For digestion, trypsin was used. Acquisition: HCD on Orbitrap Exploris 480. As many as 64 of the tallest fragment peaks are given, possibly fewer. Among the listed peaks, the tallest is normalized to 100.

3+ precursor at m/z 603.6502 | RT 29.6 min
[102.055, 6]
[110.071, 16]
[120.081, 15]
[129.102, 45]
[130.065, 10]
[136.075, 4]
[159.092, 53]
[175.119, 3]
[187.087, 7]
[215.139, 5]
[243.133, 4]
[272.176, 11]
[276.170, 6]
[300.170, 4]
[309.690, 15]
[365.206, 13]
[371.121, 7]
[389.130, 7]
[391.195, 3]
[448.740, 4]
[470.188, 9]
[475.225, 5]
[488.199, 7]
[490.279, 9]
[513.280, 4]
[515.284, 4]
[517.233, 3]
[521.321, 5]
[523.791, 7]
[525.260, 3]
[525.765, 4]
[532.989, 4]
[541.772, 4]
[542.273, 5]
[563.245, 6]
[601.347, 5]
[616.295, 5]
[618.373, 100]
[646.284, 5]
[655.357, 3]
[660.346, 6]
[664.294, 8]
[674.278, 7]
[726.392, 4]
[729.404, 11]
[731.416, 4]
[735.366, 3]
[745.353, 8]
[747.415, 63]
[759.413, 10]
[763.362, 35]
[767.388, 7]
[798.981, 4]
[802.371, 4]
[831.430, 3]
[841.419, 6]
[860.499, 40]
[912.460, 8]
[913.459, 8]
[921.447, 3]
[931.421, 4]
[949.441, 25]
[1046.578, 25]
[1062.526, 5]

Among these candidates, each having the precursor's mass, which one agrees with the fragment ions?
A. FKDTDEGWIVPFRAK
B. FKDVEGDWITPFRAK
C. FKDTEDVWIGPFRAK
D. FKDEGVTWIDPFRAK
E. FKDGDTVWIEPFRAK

(E)
Totals of matched b and y ions: 7 for A, 8 for B, 7 for C, 7 for D and 17 for E.

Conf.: near certain, 99%
Ion assignments:
immonium E 102.055
immonium F 120.081
y1-H2O 129.102
immonium W 159.092
int. IE-CO 215.139
int. IE 243.133
int. WI-CO 272.176
b2 276.170
int. WI 300.170
y5++ 309.690
y6-H2O++ 365.206
int. DGDT 389.130
b3 391.195
b8++ 475.225
y8-NH3++ 515.284
y4 521.321
y8++ 523.791
b5 563.245
y5-NH3 601.347
y5 618.373
b6-H2O 646.284
b6 664.294
y6-H2O 729.404
a7 735.366
b7-H2O 745.353
y6 747.415
b7 763.362
y13++ 767.388
y14++ 831.430
y7 860.499
a8 921.447
b8 949.441
y8 1046.578
b9 1062.526